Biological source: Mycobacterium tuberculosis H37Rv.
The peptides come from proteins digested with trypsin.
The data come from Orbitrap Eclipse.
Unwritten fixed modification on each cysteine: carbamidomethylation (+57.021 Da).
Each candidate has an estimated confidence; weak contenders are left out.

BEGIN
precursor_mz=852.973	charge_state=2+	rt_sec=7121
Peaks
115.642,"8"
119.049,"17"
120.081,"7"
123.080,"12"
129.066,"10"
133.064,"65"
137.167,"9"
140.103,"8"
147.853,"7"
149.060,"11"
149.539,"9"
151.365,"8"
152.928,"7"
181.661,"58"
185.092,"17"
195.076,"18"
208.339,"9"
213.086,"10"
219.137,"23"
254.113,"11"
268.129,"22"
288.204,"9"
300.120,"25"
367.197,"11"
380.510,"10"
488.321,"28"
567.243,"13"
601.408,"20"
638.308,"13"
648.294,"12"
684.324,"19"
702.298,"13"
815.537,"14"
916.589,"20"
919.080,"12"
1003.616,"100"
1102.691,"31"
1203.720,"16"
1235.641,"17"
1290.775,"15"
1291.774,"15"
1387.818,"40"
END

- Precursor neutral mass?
  1703.931 Da; that is (m/z − 1.00728) times 2.

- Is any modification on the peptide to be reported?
  Yes, report acetylation on the N-terminus.

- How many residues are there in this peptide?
  16 residues in total.

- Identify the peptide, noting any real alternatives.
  {"[Acetyl]-TSSPSTVSTTLLSILR": 0.99}

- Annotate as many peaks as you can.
  - 185.092: int. SP
- 213.086: b2-H2O
- 288.204: y2
- 300.120: b3-H2O
- 488.321: y4
- 601.408: y5
- 684.324: b7-H2O
- 815.537: y7
- 916.589: y8
- 1003.616: y9
- 1102.691: y10
- 1203.720: y11
- 1290.775: y12
- 1291.774: y12 iso1
- 1387.818: y13